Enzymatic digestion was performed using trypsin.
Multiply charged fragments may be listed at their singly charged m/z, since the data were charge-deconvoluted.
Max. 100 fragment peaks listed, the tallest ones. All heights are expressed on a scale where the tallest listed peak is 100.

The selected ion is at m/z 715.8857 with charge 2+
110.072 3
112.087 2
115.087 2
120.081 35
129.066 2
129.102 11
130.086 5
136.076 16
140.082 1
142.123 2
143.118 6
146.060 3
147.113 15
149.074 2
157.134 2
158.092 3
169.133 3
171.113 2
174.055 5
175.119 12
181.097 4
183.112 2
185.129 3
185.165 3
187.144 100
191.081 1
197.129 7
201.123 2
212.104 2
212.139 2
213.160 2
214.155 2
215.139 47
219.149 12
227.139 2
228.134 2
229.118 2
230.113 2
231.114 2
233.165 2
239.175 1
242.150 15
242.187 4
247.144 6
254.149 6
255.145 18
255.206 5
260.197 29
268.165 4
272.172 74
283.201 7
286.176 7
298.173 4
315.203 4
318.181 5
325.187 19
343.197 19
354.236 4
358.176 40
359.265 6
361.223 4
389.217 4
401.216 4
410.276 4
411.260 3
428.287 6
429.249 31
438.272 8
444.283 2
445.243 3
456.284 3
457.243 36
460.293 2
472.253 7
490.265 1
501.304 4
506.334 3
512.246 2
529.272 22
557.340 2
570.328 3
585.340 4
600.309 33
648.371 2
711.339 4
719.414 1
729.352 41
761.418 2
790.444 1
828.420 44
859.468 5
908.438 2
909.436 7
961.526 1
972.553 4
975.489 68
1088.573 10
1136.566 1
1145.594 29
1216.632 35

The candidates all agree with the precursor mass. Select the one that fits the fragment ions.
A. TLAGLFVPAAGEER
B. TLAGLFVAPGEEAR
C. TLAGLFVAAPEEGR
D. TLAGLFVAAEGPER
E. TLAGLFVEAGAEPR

Choose E, TLAGLFVEAGAEPR. b and y ions with a match: 11 for A, 11 for B, 11 for C, 12 for D and 16 for E.

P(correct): 99%
Ion assignments: y1 = 175.119; y2 = 272.172; y3 = 401.216; y4 = 472.253; y5 = 529.272; y6 = 600.309; y7 = 729.352; y8 = 828.420; y9 = 975.489; y10 = 1088.573; y11 = 1145.594; y12 = 1216.632; b2 = 215.139; b3 = 286.176; b4 = 343.197; b5 = 456.284; y1-NH3 = 158.092; y2-NH3 = 255.145; y5-NH3 = 512.246; y7-H2O = 711.339; b2-H2O = 197.129; b3-H2O = 268.165; b4-H2O = 325.187; b5-H2O = 438.272; b6-H2O = 585.340; a2 = 187.144; a4 = 315.203; a5 = 428.287; int. AG = 129.066; int. GL-CO = 143.118; int. LA-CO = 157.134; int. GL = 171.113; int. LA = 185.129; int. VE-CO = 201.123; int. FV-CO = 219.149; int. VE = 229.118; int. LAG = 242.150; int. FV = 247.144; int. GLF = 318.181; int. AGLF = 389.217; imm R-NH3 = 112.087; imm F = 120.081